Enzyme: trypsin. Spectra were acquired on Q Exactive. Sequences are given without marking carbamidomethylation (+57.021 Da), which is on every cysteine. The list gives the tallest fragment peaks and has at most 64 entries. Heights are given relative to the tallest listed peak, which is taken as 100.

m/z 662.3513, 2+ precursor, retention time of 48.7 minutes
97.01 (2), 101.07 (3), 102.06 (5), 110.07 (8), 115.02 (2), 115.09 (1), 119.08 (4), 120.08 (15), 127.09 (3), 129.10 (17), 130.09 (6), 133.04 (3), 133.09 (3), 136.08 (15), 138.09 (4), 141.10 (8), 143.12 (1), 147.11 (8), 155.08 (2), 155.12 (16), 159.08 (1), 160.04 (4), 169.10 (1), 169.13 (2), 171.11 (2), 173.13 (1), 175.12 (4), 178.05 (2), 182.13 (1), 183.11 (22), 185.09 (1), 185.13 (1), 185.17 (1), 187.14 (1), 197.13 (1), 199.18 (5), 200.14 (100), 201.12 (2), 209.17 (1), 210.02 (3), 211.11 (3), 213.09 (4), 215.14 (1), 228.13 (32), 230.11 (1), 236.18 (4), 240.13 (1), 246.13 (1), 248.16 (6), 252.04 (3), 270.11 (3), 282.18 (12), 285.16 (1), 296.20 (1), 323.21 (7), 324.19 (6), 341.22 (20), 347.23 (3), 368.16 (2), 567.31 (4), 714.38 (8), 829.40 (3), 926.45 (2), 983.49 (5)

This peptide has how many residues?
12 residues long.

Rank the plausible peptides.
1. NLLGPDFGYVTK (confident, 99%)

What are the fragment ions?
- a2, 200.14
- b2, 228.13
- internal VT-H2O, 183.11
- b3, 341.22
- y1-H2O, 129.10
- immonium F, 120.08
- immonium Y, 136.08
- y6, 714.38
- y1, 147.11
- b3-H2O, 323.21
- y2, 248.16
- b3-NH3, 324.19
- y1-NH3, 130.09
- y9, 983.49
- internal PD, 213.09
- y5, 567.31
- internal GP-CO, 127.09
- y3, 347.23
- b2-NH3, 211.11
- y7, 829.40
- internal GPD, 270.11
- internal LG, 171.11
- internal GP, 155.08
- y8, 926.45
- internal FGY, 368.16
- internal VT, 201.12
- internal PD-CO, 185.09
- internal VT-CO, 173.13
- internal LG-CO, 143.12

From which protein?
protein-arginine deiminase (padi2.S, Q7ZWR3), residues 381 to 392; number of other genes with the same peptide: 3.

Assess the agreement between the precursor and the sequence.
The calculated m/z is 662.3508, so the error is +0.8 ppm.

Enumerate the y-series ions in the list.
y1, y2, y3, y5, y6, y7, y8 and y9.

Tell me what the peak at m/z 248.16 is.
m/z: 248.16 | Ion: y2 | Description: the last 2 residues (TK), charge 1+